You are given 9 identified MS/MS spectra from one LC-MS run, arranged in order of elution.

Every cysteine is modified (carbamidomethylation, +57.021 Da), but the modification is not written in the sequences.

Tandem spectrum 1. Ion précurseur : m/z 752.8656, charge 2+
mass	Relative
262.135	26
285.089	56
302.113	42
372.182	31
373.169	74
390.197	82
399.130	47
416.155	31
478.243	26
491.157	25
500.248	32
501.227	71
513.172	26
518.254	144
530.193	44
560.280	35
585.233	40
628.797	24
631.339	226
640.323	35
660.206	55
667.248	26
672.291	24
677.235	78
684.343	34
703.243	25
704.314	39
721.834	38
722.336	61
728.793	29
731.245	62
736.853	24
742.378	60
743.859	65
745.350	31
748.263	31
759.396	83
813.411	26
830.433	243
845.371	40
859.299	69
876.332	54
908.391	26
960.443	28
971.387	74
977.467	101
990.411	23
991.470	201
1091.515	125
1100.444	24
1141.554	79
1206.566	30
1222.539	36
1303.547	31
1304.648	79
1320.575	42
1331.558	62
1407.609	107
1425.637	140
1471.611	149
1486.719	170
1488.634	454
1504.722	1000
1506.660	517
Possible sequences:
- EAGAGKPEFQVEDK [90%]
Order taken from the database: E1-A2, G3-G5, P7-E12, D13-K14
Assignments:
ion	m/z
p	1504.722
y8	991.470
y12	1304.648
y3-18	373.169
p-18^2	743.859
b8-18	722.336
y9^2	560.280
y2	262.135
Likely also present: WDNNM(ox)AQIQQDK, 2+, precursor 753.83. Ions: b2 302.113, y3 390.197, b3 416.155, y4 518.254, y5 631.339, b5 677.235, y6 759.396, y7 830.433, b7 876.332, y8 977.467, y9 1091.515

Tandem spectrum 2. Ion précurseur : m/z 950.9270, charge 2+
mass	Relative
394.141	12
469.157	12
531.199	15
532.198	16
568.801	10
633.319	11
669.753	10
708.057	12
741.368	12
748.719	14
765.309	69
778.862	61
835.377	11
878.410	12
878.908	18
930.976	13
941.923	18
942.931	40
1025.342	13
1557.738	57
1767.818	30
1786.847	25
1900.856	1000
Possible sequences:
- DQTPITHTLEPHHCSQ [90%]
Order taken from the database: D1-T3, P4-E10, P11-H12, C14-Q16
Assignments:
ion	m/z
p	1900.856
y6	765.309
y13^2	778.862
y15-18	1767.818
p-18^2	941.923
y4	531.199
y3	394.141

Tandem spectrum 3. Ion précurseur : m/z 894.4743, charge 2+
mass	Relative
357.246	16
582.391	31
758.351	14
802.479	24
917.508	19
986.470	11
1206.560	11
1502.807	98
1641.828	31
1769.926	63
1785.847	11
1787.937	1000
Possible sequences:
- VGEPHTHLDGYPKPLK [90%]
Order taken from the database: V1-E3, P4-H7, G10-Y11, P12-K13, P14-L15
Assignments:
ion	m/z
p	1787.937
y13	1502.807
b15	1641.828
y5	582.391
y7	802.479
y8	917.508
y3	357.246
b7	758.351
b9	986.470
b11	1206.560

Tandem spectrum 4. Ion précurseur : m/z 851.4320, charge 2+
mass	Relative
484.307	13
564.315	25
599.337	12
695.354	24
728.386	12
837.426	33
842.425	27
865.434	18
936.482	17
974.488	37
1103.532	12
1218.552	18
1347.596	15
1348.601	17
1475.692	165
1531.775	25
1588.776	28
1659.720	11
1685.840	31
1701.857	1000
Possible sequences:
- LLKEDEHAAMFLER [99%]
Order taken from the database: F11-R14
Assignments:
ion	m/z
p	1701.857
y12	1475.692
y8	974.488
y7	837.426
y13	1588.776
p-18^2	842.425
y4	564.315
y5	695.354
b7	865.434
y10	1218.552
y11 13C	1348.601
b8	936.482
y11	1347.596
b4	484.307
b5	599.337
y9	1103.532
b6	728.386

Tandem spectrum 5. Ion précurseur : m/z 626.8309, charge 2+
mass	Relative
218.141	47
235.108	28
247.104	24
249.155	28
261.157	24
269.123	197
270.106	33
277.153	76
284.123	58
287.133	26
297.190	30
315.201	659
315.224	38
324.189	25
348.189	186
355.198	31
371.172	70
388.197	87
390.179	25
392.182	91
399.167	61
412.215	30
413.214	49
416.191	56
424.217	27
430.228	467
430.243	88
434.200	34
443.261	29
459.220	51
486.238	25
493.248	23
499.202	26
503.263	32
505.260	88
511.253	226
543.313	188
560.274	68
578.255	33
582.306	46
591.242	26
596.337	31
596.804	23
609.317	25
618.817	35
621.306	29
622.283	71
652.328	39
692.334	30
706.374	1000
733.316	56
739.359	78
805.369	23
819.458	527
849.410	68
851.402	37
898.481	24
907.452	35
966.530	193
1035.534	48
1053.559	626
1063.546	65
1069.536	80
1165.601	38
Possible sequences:
- AQSFIYIDPAK [99%]
Order taken from the database: A1-Q2, P9-K11
Assignments:
ion	m/z
y6	706.374
y3	315.201
y9	1053.559
y7	819.458
y4	430.228
internal SFIY	511.253
b3-18	269.123
y8	966.530
y5	543.313
internal SFI	348.189
internal YID	392.182
internal IYID	505.260
internal IY	277.153
internal DPA	284.123
b4-18	416.191
y10-18^2	582.306
b4	434.200
b3-17	270.106
y3-18	297.190
y4-18	412.215
b6-18	692.334
internal SF	235.108
b3	287.133
internal FI	261.157

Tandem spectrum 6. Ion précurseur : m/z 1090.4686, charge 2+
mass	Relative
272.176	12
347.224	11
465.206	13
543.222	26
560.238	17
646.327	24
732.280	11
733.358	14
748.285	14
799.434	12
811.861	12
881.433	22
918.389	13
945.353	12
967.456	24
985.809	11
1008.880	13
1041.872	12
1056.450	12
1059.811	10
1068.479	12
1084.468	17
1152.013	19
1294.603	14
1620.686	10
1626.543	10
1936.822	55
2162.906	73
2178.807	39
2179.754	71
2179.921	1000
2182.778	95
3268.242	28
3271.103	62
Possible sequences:
- GWTQSPDDYYSFSSQQQR [90%]
Order taken from the database: G1-W2, Q4-S5, P6-Y10, S11-F12, S14-R18
Assignments:
ion	m/z
p	2179.921
y16	1936.822
b5-17	543.222
y5	646.327
y8	967.456
b5	560.238
y6	733.358
y15^2	918.389
y13	1620.686

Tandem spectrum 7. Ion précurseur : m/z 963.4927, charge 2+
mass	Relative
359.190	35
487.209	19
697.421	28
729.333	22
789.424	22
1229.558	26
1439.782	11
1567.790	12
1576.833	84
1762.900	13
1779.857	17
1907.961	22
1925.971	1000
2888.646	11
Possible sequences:
- YWHEIDASLNPLKPDK [90%]
Order taken from the database: E4-I5, D6-N10, P11-K13, P14-D15
Assignments:
ion	m/z
p	1925.971
y14	1576.833
y3	359.190
y6	697.421
b10	1229.558
b5	729.333
b3	487.209
b15	1779.857
y15	1762.900
b13	1567.790
y13	1439.782

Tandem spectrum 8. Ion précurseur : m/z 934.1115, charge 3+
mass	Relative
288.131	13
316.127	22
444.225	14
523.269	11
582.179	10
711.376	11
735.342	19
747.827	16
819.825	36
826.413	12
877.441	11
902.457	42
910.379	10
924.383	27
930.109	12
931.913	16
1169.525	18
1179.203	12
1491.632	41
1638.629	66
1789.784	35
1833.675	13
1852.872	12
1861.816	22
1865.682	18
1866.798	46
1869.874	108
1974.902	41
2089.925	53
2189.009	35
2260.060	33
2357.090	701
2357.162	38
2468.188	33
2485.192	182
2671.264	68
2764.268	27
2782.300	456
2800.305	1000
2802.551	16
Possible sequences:
- EWKPAVDLAAIDCANEDNRPICSR [90%]
Order taken from the database: A9-D12, C13-D17, N18-R24
Assignments:
ion	m/z
p	2800.305
y21	2357.090
y22	2485.192
y23	2671.264
y18	2089.925
y7	902.457
y12	1491.632
y17	1974.902
y19	2189.009
y20	2260.060
y22-17	2468.188
b2	316.127
y16	1861.816
b3	444.225
a2	288.131
b7	826.413
b4-18	523.269
b6	711.376

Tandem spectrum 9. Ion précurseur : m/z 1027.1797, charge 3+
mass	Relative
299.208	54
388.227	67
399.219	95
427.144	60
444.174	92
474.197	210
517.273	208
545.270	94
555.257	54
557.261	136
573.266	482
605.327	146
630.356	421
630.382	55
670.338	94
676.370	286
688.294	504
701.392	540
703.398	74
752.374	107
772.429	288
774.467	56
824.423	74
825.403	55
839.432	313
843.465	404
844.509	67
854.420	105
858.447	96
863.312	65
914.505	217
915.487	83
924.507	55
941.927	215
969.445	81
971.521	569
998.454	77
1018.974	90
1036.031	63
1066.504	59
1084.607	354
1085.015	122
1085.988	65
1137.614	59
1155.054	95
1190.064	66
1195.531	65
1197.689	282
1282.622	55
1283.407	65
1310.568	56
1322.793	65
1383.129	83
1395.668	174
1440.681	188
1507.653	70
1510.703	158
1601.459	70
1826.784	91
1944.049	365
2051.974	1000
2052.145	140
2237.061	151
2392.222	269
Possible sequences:
- GTEWVDPEDPTVIAENELLGAAAAIEAAAR [90%]
Order taken from the database: G1-W4, P7-A14, E15-E17, A27-R30
Assignments:
ion	m/z
y11	971.521
y7	701.392
b6	688.294
b5	573.266
y6	630.356
y9	843.465
y12	1084.607
y8	772.429
y13	1197.689
y24	2392.222
y10	914.505
b4	474.197
y5	517.273
b14	1510.703
b21	2237.061
a5	545.270
internal AENE	444.174
y4	388.227
b5-18	555.257

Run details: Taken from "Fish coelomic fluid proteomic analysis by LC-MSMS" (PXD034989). Digested with trypsin. The experiment used timsTOF Pro as its mass spectrometer.